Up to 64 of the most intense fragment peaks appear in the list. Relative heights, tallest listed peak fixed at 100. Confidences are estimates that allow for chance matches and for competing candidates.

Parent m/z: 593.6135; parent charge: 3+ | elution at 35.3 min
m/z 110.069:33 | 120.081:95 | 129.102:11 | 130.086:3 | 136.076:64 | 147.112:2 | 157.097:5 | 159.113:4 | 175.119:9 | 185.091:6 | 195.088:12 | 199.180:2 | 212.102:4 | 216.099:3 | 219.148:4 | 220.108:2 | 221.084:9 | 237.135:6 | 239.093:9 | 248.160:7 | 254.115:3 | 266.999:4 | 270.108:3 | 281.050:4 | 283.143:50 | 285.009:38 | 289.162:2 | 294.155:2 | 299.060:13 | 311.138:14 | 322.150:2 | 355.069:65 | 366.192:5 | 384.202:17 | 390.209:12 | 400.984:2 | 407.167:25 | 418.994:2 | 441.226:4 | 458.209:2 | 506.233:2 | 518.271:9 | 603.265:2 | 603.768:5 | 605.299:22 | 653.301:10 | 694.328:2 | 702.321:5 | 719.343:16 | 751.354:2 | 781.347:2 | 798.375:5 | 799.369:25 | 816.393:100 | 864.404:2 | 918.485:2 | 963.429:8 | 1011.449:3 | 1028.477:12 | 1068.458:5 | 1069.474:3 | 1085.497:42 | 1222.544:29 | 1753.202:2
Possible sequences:
- FYFVHGPDPNSQTNR - firm
Modifications: none
Elemental formula: C80H111N23O24
Calculated monoisotopic mass: 1777.8172 Da
Precursor error: +0.8 ppm
Share of listed intensity explained: 74%
Cleavages seen: 12 of 14
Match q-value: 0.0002
Source protein: Apolipophorins (LOC408961, A0A7M7SQ18)
Position in protein: 1220-1234
Taxon: Apis mellifera
Measured neutral mass: 1777.819 Da
Stretches of unproven order: F1-Y2, P7-D8
Interpreted peaks:
110.07  imm. H
120.08  imm. F
136.08  imm. Y
175.12  y1
195.09  int(HG)
212.10  int(PN)
216.10  int(SQ)
237.14  int(VH)
270.11  int(GPD)
283.14  a2
289.16  y2
294.16  int(VHG)
311.14  b2
384.20  int(FVH)
390.21  y3
407.17  int(HGPD)
441.23  int(FVHG)
458.21  b3
506.23  y9-NH3++
518.27  y4
603.27  y11-NH3++
605.30  y5
694.33  b5
702.32  y6-NH3
719.34  y6
751.35  b6
798.38  y7-H2O
799.37  y7-NH3
816.39  y7
963.43  b8
1011.45  y9-NH3
1028.48  y9
1068.46  y10-NH3
1085.50  y10
1222.54  y11

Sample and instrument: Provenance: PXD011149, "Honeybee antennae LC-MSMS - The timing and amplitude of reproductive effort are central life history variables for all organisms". The biological material was derived from Apis mellifera. Nurse bee antennae homogenized in liquid nitrogen, urea/thiourea/CHAPS lysis, trypsin digestion, high pH reversed-phase fractionation into 7 fractions; nano-LC-MS/MS on Q Exactive HF with EASY-nLC 1200; label-free quantification in PEAKS. Protein digestion was performed with trypsin.